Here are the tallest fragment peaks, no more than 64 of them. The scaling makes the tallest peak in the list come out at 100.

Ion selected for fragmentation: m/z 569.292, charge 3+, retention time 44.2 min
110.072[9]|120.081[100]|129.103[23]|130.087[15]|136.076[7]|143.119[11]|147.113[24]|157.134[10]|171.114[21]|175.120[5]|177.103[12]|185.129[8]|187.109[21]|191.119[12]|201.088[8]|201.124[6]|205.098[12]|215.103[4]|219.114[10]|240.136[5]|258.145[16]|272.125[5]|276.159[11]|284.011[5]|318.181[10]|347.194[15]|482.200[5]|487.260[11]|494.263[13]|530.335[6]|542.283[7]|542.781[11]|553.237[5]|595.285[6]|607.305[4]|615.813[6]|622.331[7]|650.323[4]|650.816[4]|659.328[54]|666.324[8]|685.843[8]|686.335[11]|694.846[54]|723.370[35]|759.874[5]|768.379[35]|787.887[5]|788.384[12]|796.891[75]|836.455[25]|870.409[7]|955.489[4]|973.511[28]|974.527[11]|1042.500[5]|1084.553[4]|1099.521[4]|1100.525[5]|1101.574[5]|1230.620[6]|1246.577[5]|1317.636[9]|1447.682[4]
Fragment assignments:
y1	147.113
y2	276.159
y3	347.194
y4	494.263
y6	723.370
y7	836.455
y8	973.511
y8++	487.260
y9	1101.574
y10	1230.620
y10++	615.813
y11	1317.636
y11++	659.328
y12++	694.846
y13++	768.379
y14++	796.891
b2	171.114
b3	318.181
b8	870.409
b10	1084.553
b10++	542.781
y1-H2O	129.103
y1-NH3	130.087
y2-H2O	258.145
y9-H2O++	542.283
y10-NH3++	607.305
y11-H2O++	650.323
y11-NH3++	650.816
y12-H2O++	685.843
y12-NH3++	686.335
y13-NH3++	759.874
y14-H2O++	787.887
y14-NH3++	788.384
a2	143.119
int GF-CO	177.103
int FA-CO	191.119
int AE	201.088
int GF	205.098
int FA	219.114
int SEQH	482.200
imm(H)	110.072
imm(F)	120.081
Shortlist:
1. LGFASEQHLTQFAEK, confident, 99%
Backbone bonds with an ion: 14 of 14
From protein: Homer protein homolog 3 (HOMER3, Q9NSC5)
Protein positions: 91-105
Taxon: Homo sapiens
Order not shown by the fragments: none

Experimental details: Species sampled: Homo sapiens. The experiment used HCD for fragmentation.